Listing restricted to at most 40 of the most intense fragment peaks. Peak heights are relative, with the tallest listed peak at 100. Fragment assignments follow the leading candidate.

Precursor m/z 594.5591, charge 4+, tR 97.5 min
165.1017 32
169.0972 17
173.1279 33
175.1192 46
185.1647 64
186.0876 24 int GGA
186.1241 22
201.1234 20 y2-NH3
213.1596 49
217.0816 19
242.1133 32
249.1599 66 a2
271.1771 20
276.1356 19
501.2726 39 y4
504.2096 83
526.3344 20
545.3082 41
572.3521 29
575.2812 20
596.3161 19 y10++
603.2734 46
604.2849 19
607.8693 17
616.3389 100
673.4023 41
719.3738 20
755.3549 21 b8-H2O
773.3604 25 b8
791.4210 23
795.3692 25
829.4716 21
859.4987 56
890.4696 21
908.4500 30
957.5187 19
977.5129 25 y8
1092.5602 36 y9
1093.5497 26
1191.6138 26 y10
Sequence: YLGGHGTSIGGAIVDSGK[Carbamidomethyl]FPWAK
Assignment confidence: very low, 35%
Observed mass: 2374.207 Da

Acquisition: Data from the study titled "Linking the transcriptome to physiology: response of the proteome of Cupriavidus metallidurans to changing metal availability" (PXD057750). The sample analysed here came from Cupriavidus metallidurans CH34. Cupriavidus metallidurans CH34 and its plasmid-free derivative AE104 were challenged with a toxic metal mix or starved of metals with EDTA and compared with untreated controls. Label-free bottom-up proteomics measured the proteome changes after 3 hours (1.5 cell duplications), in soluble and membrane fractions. Experimental condition: medium: Tris-buffered mineral salt medium with sodium gluconate. The peptides result from digestion with trypsin. MS/MS on Orbitrap Exploris 480, fragmentation by HCD.